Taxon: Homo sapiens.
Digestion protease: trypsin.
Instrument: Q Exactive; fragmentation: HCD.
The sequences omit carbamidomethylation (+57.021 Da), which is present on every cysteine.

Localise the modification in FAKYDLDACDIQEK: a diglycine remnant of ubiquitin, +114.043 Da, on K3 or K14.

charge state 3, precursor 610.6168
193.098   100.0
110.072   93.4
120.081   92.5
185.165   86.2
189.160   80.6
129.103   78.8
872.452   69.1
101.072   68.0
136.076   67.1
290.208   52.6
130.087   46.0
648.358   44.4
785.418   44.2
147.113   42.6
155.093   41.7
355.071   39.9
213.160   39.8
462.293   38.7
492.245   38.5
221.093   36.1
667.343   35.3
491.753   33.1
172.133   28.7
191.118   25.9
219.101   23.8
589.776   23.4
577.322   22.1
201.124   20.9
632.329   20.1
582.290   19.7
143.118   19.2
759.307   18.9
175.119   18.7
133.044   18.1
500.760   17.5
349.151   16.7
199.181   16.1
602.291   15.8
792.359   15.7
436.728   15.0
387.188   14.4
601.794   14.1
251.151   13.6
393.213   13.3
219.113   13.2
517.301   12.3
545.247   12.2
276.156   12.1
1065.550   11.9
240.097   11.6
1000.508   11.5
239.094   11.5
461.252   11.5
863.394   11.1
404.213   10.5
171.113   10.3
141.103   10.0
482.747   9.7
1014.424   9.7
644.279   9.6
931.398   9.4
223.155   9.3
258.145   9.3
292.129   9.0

On the basis of y1 at 147.113, y5 at 632.329 and y6 at 792.359, the site that fits is K3, not K14. Answer: K3 (FAK[+114.0429]YDLDACDIQEK).

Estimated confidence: 0.99
Interpreted peaks: [(101.072, "immonium Q"), (120.081, "immonium F"), (129.103, "y1-H2O"), (130.087, "y1-NH3"), (133.044, "immonium C(cam)"), (136.076, "immonium Y"), (147.113, "y1"), (191.118, "a2"), (219.113, "b2"), (258.145, "y2-H2O"), (276.156, "y2"), (387.188, "y3-NH3"), (404.213, "y3"), (461.252, "b3"), (517.301, "y4"), (632.329, "y5"), (792.359, "y6"), (863.394, "y7")]